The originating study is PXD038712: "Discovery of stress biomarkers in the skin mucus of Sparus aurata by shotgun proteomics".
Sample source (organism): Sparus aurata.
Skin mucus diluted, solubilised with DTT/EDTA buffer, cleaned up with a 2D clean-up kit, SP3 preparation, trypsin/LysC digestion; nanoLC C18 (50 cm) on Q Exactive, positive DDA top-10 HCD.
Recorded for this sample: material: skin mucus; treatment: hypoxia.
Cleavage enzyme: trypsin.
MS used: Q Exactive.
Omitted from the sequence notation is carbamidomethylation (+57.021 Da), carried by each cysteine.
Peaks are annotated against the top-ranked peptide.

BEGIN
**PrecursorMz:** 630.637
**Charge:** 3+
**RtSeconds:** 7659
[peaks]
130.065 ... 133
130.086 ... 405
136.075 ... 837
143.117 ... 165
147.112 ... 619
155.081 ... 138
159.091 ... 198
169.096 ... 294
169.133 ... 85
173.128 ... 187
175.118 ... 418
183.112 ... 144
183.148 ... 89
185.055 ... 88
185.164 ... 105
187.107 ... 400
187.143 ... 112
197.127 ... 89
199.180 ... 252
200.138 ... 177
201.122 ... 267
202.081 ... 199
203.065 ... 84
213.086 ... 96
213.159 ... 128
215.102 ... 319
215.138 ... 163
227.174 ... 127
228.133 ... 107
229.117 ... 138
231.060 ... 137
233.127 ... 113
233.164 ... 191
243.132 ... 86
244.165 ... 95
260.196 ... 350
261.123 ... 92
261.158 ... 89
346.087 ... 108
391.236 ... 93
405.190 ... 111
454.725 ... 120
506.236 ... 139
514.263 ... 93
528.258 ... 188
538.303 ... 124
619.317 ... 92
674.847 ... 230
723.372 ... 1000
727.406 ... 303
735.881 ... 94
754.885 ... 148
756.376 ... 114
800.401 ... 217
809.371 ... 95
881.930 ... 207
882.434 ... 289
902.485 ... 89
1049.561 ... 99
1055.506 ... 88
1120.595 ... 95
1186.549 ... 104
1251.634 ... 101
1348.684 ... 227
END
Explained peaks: 147.112 = y1; 260.196 = y2; 391.236 = y3; 538.303 = y4; 902.485 = y7; 1049.561 = y8; 1120.595 = y9; 1251.634 = y10; 1348.684 = y11; 674.847 = y11(2+); 723.372 = y12(2+); 215.102 = b2; 130.086 = y1-17; 187.107 = a2; 346.087 = internal-DDD
Candidate peptides:
1. VDDDPPMAFHQVFMLK	secure
Modifications: none | Chemical formula: C86H128N20O24S2 | Matched intensity: 35% | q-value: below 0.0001 | Protein match: NTF2-related export protein (LOC115578888, A0A671U1T9) | Protein positions: 93-108 | Protein's organism: Sparus aurata | Stretches of unproven order: V1-D2, H10-V12